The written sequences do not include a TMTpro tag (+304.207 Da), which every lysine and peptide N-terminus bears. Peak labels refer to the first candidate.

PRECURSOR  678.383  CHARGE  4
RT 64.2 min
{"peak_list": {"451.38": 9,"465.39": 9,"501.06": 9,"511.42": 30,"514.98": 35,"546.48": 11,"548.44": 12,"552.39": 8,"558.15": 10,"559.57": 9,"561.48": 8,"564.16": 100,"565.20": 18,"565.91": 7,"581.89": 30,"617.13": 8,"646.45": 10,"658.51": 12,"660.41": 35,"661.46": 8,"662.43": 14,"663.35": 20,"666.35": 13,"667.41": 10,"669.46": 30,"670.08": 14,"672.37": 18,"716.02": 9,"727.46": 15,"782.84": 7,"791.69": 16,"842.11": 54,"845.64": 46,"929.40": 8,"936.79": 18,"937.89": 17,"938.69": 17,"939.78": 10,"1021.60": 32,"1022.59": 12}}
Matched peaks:
| m/z | ion |
|---|---|
| 451.38 | y1+ +K |
| 548.44 | y2+ +P |
| 662.43 | y3+ +N |
| 1021.60 | y6+ +PFD |
| 511.42 | y6++ |
| 727.46 | y7++ +K |
| 791.69 | y8++ +Q |
| 842.11 | y9++ +T |
| 929.40 | b5+ |
| 514.98 | b6++ +V |
| 845.64 | b9++ +TQK |
| 1022.59 | y6+ isotope |
What it could be: {"YISM(ox)NVTQKPFDNPK": "99%"}
PTMs: oxidation on M4; Formula: C104[13C]21H199N23[15N]6O34S; Theoretical neutral mass: 2709.4982 Da; Bonds covered: 8 of 14; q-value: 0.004

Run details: Cleavage enzyme: trypsin. Instrument: Orbitrap Fusion Lumos; fragmentation: CID. The fragment scans are low resolution (about ±0.5 m/z).